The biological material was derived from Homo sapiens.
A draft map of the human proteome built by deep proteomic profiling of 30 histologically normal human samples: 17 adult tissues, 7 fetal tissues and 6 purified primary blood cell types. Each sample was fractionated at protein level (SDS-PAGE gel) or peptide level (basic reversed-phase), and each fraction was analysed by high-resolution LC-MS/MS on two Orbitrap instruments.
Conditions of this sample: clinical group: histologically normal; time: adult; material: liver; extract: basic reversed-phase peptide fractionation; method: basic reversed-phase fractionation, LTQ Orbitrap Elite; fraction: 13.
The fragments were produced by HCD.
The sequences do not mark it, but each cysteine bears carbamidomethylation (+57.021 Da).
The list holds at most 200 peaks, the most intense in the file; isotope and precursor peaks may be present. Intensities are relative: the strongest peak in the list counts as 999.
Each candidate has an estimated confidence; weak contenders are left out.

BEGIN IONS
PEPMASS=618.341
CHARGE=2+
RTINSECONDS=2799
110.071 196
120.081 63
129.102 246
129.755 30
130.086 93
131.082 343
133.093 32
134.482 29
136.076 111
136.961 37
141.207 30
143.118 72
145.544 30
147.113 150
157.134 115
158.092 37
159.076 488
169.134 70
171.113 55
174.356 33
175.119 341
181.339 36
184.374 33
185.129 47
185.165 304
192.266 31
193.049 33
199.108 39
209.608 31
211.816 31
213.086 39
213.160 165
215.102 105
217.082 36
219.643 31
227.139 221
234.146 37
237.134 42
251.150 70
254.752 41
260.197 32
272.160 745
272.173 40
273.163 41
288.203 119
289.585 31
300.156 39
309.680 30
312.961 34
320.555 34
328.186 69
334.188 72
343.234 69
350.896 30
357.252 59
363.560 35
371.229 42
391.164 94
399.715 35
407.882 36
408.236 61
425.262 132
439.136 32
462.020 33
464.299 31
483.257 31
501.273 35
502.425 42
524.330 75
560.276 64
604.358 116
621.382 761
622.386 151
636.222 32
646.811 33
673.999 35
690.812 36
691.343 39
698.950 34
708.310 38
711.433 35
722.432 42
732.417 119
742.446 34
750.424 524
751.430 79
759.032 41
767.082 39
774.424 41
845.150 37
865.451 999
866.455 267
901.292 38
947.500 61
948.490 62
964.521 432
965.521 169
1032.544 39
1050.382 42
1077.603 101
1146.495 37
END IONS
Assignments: y1 at 175.119 | y2 at 288.203 | y3 at 425.262 | y4 at 524.330 | y5 at 621.382 | y6 at 750.424 | y7 at 865.451 | y8 at 964.521 | y9 at 1077.603 | b2 at 159.076 | b3 at 272.160 | b4 at 371.229 | y1-NH3 at 158.092 | y3-NH3 at 408.236 | y5-NH3 at 604.358 | y6-H2O at 732.417 | y8-NH3 at 947.500 | a2 at 131.082 | a4 at 343.234 | internal AL-CO at 157.134 | internal AL at 185.129 | internal LV-CO at 185.165 | internal LV at 213.160 | internal VD at 215.102 | internal VH at 237.134 | internal HI at 251.150 | internal LVD at 328.186 | internal PVH at 334.188 | immonium H at 110.071 | b3 isotope at 273.163 | y5 isotope at 622.386 | y6 isotope at 751.430 | y7 isotope at 866.455 | y8 isotope at 965.521
Ranked matches: {"SALVDEPVHIR": "99%"}
Modifications: none; Matched intensity: 70%; Taxon: Homo sapiens